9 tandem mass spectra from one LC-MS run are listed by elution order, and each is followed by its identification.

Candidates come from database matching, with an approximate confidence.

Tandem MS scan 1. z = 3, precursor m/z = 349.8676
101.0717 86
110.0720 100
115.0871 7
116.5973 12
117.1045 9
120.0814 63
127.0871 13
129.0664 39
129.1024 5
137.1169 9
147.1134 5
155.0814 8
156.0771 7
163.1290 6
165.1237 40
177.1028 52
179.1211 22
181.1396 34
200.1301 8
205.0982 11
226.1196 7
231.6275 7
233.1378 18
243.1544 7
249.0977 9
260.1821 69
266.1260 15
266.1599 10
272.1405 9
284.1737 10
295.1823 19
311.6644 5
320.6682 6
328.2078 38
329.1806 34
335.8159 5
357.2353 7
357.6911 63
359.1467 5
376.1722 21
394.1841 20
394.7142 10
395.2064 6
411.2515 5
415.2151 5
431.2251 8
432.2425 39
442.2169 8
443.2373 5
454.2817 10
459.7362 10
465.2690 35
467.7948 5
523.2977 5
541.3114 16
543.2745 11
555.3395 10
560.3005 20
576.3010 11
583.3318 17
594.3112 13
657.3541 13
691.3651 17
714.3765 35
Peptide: R[Label:13C(6)]PPPEHFR[Label:13C(6)] (0.99)
Molecular formula: C35[13C]12H70N16O11
Fragment ions: y_1 = 181.1396, y_2 = 328.2078, y_3 = 465.2690, y_3^2+ = 233.1378, y_4 = 594.3112, y_5 = 691.3651, y_6^2+ = 394.7142, y_7^2+ = 443.2373, b_2 = 260.1821, b_3 = 357.2353, b_3^2+ = 179.1211, b_5 = 583.3318, y_1-H2O = 163.1290, y_4-H2O = 576.3010, b_2-NH3 = 243.1544, a_5 = 555.3395, Imm-H = 110.0720, Imm-F = 120.0814

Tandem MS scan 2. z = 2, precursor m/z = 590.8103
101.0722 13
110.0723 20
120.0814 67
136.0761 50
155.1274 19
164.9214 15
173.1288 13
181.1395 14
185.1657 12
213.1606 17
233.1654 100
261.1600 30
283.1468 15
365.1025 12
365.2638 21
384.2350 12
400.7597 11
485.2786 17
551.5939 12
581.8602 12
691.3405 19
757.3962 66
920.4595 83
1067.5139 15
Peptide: IFYGSQTGTAK[Label:13C(6)15N(2)] (0.99)
Molecular formula: C47[13C]6H81N11[15N]2O17
Fragment ions: y_1 = 155.1274, y_4 = 384.2350, y_5 = 485.2786, y_8 = 757.3962, y_9 = 920.4595, b_2 = 261.1600, a_2 = 233.1654, Imm-Q = 101.0722, Imm-F = 120.0814, Imm-Y = 136.0761

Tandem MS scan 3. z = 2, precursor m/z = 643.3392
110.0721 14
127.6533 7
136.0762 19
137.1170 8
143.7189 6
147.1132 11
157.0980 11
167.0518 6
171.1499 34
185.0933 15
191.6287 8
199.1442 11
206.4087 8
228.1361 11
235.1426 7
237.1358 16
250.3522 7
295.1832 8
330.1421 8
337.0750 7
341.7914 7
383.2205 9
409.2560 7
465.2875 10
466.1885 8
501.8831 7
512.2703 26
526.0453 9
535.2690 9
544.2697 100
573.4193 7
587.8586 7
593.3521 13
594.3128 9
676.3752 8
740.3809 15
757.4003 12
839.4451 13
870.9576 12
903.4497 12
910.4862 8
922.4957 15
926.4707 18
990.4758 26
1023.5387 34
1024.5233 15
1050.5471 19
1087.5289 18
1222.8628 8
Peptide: VVPSYM[Oxidation]QAVNR[Label:13C(6)] (0.99)
Molecular formula: C49[13C]6H90N16O17S
Fragment ions: y_2 = 295.1832, y_4 = 465.2875, y_5 = 593.3521, y_6 = 740.3809, y_7 = 903.4497, y_8 = 990.4758, y_9 = 1087.5289, y_9^2+ = 544.2697, b_2 = 199.1442, y_7-CH4SO = 839.4451, y_9-CH4SO = 1023.5387, y_9-CH4SO^2+ = 512.2703, y_9-H2O^2+ = 535.2690, a_2 = 171.1499, int PS-CO = 157.0980, int PS = 185.0933, Imm-Y = 136.0762

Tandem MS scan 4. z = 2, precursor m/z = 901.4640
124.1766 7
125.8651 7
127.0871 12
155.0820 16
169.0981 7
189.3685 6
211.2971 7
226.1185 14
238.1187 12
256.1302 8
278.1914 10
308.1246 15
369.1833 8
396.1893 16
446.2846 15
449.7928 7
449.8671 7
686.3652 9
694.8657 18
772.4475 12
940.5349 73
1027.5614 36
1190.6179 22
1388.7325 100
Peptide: GPASTPTYSPAPTQPAPR[Label:13C(6)] (0.99)
Molecular formula: C73[13C]6H122N22O26
Fragment ions: y_2 = 278.1914, y_4 = 446.2846, y_7 = 772.4475, y_9 = 940.5349, y_10 = 1027.5614, y_11 = 1190.6179, y_13 = 1388.7325, y_13^2+ = 694.8657, b_2 = 155.0820, b_3 = 226.1185, y_13-NH3^2+ = 686.3652, b_5-H2O = 396.1893, a_2 = 127.0871, int PA = 169.0981, int PAS-H2O = 238.1187, int PAS = 256.1302

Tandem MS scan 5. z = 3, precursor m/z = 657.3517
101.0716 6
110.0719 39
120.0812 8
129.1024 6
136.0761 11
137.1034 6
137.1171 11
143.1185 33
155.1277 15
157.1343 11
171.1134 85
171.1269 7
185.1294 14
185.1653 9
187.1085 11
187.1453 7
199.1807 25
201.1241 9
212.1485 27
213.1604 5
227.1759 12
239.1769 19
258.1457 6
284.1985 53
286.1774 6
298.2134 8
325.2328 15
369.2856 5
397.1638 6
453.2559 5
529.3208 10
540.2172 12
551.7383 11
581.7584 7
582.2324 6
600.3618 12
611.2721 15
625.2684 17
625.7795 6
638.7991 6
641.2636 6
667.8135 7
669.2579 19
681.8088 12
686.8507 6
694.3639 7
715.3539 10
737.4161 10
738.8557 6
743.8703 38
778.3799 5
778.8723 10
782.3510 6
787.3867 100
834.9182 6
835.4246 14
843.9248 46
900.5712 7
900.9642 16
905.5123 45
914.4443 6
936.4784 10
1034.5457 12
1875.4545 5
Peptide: VALLSGGGSGHEPAHAGFIGK[Label:13C(6)15N(2)] (0.99)
Molecular formula: C81[13C]6H136N24[15N]2O26
Fragment ions: y_1 = 155.1277, y_2 = 212.1485, y_3 = 325.2328, y_5 = 529.3208, y_6 = 600.3618, y_7 = 737.4161, y_9 = 905.5123, y_9^2+ = 453.2559, y_10 = 1034.5457, y_14^2+ = 686.8507, y_15^2+ = 715.3539, y_16^2+ = 743.8703, y_17^2+ = 787.3867, y_18^2+ = 843.9248, b_2 = 171.1134, b_3 = 284.1985, b_11 = 936.4784, y_1-H2O = 137.1171, y_17-H2O^2+ = 778.3799, y_17-NH3^2+ = 778.8723, y_18-H2O^2+ = 834.9182, y_18-NH3^2+ = 835.4246, a_2 = 143.1185, int AL-CO = 157.1343, int AL = 185.1294, int LL-CO = 199.1807, int LS = 201.1241, int LL = 227.1759, int LSG = 258.1457, int ALL = 298.2134, Imm-H = 110.0719, Imm-F = 120.0812

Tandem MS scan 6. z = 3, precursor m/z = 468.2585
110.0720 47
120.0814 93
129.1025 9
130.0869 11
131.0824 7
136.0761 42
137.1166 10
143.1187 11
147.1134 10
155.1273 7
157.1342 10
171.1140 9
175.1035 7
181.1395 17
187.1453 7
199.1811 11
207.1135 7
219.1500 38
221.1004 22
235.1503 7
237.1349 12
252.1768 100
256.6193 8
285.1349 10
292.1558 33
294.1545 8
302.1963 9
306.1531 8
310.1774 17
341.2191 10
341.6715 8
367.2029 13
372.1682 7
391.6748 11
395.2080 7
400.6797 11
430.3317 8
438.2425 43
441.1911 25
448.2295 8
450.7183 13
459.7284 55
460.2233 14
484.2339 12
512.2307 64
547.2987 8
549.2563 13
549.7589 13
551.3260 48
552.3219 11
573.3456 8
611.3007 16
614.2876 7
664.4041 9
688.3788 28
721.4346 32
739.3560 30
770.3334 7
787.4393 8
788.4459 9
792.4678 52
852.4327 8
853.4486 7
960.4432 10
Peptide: HVGM[Oxidation]AVAGLLADAR[Label:13C(6)] (0.99)
Molecular formula: C53[13C]6H101N19O18S
Fragment ions: y_1 = 181.1395, y_2 = 252.1768, y_3 = 367.2029, y_4 = 438.2425, y_5 = 551.3260, y_6 = 664.4041, y_7 = 721.4346, y_8 = 792.4678, b_2 = 237.1349, b_3 = 294.1545, b_4 = 441.1911, b_4^2+ = 221.1004, b_5 = 512.2307, b_5^2+ = 256.6193, b_6 = 611.3007, b_6^2+ = 306.1531, b_7^2+ = 341.6715, b_8 = 739.3560, b_9 = 852.4327, y_2-NH3 = 235.1503, b_5-CH4SO = 448.2295, b_6-CH4SO = 547.2987, b_9-CH4SO = 788.4459, a_5 = 484.2339, int AV-CO = 143.1187, int AV = 171.1140, int VAGL = 341.2191, Imm-H = 110.0720

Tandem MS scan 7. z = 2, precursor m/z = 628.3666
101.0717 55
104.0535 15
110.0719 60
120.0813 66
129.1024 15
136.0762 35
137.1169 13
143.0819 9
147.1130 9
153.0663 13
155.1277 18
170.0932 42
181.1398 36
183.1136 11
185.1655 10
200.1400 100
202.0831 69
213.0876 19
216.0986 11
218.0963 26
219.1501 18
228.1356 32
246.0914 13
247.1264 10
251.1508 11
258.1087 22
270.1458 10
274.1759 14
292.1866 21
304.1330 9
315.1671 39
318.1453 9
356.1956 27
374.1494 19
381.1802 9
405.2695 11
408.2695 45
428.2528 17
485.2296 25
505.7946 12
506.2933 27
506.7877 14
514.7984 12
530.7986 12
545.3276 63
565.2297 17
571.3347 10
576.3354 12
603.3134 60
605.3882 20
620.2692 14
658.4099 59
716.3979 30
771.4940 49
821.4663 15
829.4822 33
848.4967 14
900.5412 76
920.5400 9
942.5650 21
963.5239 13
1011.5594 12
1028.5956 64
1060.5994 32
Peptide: NLQEILHGAVR[Label:13C(6)] (0.99)
Molecular formula: C48[13C]6H92N18O16
Fragment ions: y_1 = 181.1398, y_4 = 408.2695, y_5 = 545.3276, y_6 = 658.4099, y_7 = 771.4940, y_8 = 900.5412, y_9 = 1028.5956, y_9^2+ = 514.7984, y_10^2+ = 571.3347, b_2 = 228.1356, b_3 = 356.1956, b_4 = 485.2296, y_9-NH3 = 1011.5594, y_9-H2O^2+ = 505.7946, y_9-NH3^2+ = 506.2933, a_2 = 200.1400, int LH = 251.1508, int QE = 258.1087, Imm-Q = 101.0717, Imm-H = 110.0719

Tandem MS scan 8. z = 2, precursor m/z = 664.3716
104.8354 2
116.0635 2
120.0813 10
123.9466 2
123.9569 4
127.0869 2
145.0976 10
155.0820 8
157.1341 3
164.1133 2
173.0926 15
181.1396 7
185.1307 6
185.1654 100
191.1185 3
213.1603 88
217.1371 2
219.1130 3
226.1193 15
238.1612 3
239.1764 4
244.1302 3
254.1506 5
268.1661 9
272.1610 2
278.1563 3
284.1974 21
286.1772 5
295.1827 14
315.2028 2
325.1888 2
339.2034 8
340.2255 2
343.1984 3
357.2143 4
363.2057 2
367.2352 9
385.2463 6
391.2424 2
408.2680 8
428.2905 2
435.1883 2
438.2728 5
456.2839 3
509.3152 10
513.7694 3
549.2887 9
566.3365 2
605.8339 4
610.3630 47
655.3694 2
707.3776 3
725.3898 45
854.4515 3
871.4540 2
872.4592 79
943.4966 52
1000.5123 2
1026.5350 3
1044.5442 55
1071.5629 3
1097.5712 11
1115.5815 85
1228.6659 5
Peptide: VLATAFDTTLGGR[Label:13C(6)] (0.99)
Molecular formula: C52[13C]6H96N16O19
Fragment ions: y_1 = 181.1396, y_2 = 238.1612, y_3 = 295.1827, y_4 = 408.2680, y_5 = 509.3152, y_6 = 610.3630, y_7 = 725.3898, y_8 = 872.4592, y_9 = 943.4966, y_10 = 1044.5442, y_11 = 1115.5815, y_12 = 1228.6659, b_2 = 213.1603, b_3 = 284.1974, b_4 = 385.2463, b_5 = 456.2839, y_1-NH3 = 164.1133, y_3-NH3 = 278.1563, y_4-NH3 = 391.2424, y_7-H2O = 707.3776, y_8-H2O = 854.4515, y_10-H2O = 1026.5350, y_10-H2O^2+ = 513.7694, y_11-H2O = 1097.5712, y_11-H2O^2+ = 549.2887, y_12-H2O^2+ = 605.8339, b_4-H2O = 367.2352, b_5-H2O = 438.2728, a_2 = 185.1654, a_5 = 428.2905, precursor-H2O^2+ = 655.3694, int AT-CO = 145.0976, int AT-H2O = 155.0820, int LA-CO = 157.1341, int AT = 173.0926, int LA = 185.1307, int AF-CO = 191.1185, int AF = 219.1130, int ATA-H2O = 226.1193, int ATA = 244.1302, int TLG-H2O = 254.1506, int LAT-H2O = 268.1661, int TLG = 272.1610, int LAT = 286.1772, int LATA = 357.2143, int TAFD = 435.1883, Imm-F = 120.0813

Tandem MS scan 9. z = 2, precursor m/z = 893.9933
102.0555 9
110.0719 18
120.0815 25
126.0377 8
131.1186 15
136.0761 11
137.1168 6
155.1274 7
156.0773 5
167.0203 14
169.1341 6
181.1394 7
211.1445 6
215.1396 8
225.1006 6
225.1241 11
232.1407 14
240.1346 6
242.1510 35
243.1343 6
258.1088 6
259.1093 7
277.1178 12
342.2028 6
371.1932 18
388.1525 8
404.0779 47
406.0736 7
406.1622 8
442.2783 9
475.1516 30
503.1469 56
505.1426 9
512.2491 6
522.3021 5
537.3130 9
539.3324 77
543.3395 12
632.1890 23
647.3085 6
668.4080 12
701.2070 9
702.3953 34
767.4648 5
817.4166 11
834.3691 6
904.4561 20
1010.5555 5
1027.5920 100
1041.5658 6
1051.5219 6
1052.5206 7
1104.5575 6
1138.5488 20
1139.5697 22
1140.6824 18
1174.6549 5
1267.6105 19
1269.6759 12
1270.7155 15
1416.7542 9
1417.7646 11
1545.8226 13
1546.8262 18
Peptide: LQEFELPYVSVTSLR[Label:13C(6)] (0.99)
Molecular formula: C76[13C]6H129N19O25
Fragment ions: y_1 = 181.1394, y_6 = 668.4080, y_7 = 767.4648, y_9 = 1027.5920, y_10 = 1140.6824, y_13 = 1545.8226, b_2 = 242.1510, b_3 = 371.1932, b_5 = 647.3085, y_9-NH3 = 1010.5555, b_2-NH3 = 225.1241, int EFE-H2O = 388.1525, int EFE = 406.1622, Imm-E = 102.0555, Imm-F = 120.0815, Imm-Y = 136.0761, y_13 isotope = 1546.8262

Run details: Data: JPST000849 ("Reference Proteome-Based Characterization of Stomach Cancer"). Organism of origin: Homo sapiens. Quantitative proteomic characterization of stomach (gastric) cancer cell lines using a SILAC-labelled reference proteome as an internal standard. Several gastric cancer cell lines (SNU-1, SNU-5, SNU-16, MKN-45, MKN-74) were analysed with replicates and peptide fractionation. The sample: strain: SNU-16; material: cells; health: stomach cancer; fraction: fraction 6. Enzyme used for proteolysis: trypsin. Fragmentation was carried out by HCD, with Q Exactive as the instrument.